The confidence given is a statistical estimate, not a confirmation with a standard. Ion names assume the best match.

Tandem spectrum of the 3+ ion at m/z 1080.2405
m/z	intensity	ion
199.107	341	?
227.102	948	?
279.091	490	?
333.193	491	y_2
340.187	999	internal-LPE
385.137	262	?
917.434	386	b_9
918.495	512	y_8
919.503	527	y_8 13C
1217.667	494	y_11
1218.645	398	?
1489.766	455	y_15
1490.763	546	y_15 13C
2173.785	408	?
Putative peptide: ASQNALNAFGPLLPELLGGSADLAGSNLTLWK, probability 60%

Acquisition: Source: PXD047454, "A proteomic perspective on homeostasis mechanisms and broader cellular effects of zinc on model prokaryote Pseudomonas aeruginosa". The sample is from Pseudomonas aeruginosa PAO1. Sample details: material: cells; medium: M9 minimal medium; time: 16 h (mid-log phase). Protease: trypsin. Acquisition was done on Q Exactive.